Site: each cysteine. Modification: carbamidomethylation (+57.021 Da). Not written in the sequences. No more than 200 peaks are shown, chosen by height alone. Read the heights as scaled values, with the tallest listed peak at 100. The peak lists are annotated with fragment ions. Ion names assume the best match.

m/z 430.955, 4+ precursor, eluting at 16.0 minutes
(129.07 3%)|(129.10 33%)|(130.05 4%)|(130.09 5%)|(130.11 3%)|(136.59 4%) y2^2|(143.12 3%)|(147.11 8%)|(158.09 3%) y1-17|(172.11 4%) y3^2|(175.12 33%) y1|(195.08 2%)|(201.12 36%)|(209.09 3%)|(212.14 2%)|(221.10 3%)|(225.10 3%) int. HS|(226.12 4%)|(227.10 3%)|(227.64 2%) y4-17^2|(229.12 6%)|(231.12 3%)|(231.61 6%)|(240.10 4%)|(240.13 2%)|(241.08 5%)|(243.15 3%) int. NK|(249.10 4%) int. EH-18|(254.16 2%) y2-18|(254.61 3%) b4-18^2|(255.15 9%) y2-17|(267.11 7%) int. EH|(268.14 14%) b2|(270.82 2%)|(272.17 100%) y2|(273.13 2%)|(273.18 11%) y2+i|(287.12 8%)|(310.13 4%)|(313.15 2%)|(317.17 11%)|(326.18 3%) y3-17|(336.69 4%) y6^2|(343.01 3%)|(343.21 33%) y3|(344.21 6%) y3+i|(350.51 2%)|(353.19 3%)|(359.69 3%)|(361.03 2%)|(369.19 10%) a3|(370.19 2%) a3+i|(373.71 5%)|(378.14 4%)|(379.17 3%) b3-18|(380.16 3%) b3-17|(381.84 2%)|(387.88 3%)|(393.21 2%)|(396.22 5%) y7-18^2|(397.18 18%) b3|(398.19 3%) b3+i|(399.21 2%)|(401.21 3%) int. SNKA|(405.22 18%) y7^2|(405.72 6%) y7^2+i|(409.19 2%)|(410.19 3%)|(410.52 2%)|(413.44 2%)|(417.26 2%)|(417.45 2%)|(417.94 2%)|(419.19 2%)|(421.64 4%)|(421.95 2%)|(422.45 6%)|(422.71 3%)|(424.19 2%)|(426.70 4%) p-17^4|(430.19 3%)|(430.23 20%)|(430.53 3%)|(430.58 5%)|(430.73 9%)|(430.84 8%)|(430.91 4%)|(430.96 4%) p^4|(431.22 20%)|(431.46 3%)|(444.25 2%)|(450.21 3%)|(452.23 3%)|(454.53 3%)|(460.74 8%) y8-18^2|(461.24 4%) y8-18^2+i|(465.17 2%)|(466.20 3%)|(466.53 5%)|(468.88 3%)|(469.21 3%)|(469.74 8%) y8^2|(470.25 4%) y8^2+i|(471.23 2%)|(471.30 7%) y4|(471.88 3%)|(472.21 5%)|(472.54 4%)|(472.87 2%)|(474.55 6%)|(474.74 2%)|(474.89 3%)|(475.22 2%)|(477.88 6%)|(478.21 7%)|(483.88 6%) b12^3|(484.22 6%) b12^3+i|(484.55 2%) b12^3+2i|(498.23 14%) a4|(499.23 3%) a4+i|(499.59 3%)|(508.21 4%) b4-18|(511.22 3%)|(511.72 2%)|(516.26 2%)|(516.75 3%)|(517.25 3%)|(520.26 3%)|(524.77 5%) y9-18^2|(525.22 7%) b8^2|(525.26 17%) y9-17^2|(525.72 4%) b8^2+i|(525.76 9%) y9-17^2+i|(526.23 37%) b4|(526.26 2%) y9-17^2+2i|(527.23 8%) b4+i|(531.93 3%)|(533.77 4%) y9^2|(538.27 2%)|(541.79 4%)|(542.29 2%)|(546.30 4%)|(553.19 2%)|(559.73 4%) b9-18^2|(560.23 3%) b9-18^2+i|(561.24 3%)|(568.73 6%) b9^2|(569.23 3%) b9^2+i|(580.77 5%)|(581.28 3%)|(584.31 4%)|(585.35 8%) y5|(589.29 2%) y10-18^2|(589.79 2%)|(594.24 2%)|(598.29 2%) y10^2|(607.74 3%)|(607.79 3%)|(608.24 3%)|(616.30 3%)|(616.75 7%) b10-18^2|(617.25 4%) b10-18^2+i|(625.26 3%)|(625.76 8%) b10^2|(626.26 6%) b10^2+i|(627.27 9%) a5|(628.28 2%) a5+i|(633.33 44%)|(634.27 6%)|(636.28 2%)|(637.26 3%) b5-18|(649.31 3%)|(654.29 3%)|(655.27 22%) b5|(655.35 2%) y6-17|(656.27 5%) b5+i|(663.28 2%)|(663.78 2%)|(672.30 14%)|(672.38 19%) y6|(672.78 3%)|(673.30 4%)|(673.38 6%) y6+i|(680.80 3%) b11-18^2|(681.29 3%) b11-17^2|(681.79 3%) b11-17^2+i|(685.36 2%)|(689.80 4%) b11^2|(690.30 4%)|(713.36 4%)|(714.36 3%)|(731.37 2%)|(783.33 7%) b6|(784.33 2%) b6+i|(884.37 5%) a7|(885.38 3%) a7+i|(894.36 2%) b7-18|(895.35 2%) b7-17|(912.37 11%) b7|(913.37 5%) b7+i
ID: (pyro)-QREEEQEHSNKAPR
Assignment confidence: secure, 99%
Calculated monoisotopic mass: 1719.7925 Da
Bond coverage: 12 of 13
Source protein: Nucleolar GTP-binding protein 2 (GNL2, Q13823)
Taxon: Homo sapiens
Residues the ladder does not order: Q1-R2

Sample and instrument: Origin (species): Homo sapiens. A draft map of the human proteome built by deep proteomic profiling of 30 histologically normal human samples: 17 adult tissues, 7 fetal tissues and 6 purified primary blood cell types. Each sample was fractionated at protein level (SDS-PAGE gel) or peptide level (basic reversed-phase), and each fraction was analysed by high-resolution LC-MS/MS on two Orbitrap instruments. Sample details: clinical group: histologically normal; time: fetal; material: gut; extract: basic reversed-phase peptide fractionation; method: basic reversed-phase fractionation, LTQ Orbitrap Elite; fraction: 01. Precursor fragmentation: HCD.